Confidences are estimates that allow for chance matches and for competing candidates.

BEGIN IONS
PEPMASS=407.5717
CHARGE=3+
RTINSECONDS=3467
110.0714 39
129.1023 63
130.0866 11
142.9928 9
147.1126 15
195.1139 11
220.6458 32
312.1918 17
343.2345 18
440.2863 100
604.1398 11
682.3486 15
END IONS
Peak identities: 147.1126 y1; 343.2345 y3; 440.2863 y4; 220.6458 y4++; 682.3486 b6; 129.1023 y1-H2O; 130.0866 y1-NH3; 312.1918 y6-NH3++; 195.1139 int. PP; 110.0714 immonium H
Proposed sequence: HKVESTVPPVK, high
Modified residues: none
Molecular formula: C55H93N15O16
Monoisotopic mass: 1219.6925 Da
Precursor error: +0.7 ppm
Explained intensity: 94%
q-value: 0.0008
Protein match: MICOS complex subunit MIC60-1 (immt-1, Q22505)
Location: 69-79
Protein's organism: Caenorhabditis elegans
Order not shown by the fragments: H1-T6, P9-V10

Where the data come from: Source organism: Caenorhabditis elegans. The proteins were cleaved with trypsin. For these measurements the instrument was Q Exactive HF and fragmentation was done by HCD.